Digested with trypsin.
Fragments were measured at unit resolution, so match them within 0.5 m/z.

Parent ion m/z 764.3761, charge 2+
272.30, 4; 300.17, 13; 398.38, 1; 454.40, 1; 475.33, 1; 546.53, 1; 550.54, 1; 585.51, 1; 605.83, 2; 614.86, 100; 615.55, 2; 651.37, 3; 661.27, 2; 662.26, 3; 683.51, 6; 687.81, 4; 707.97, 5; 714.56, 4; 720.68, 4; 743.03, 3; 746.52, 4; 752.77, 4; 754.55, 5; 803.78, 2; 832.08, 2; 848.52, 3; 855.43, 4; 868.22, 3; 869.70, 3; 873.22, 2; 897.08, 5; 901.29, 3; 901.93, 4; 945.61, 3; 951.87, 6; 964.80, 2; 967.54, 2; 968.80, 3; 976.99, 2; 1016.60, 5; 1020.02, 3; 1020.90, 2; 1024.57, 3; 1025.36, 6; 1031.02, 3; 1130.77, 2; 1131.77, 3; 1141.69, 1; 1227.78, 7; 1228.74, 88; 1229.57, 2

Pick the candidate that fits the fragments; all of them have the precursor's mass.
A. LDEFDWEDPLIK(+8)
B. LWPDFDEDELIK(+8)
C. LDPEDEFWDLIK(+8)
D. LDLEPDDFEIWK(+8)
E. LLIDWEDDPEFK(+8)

Answer: B

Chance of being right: 99%
Identified fragments: 614.86 is y(10)++, 1228.74 is y(10), 300.17 is b(2), 707.97 is y(11)++, 754.55 is y(6), 1016.60 is y(8), 746.52 is a(6), 272.30 is a(2), 869.70 is y(7), 1131.77 is y(9), 1229.57 is y(10) iso1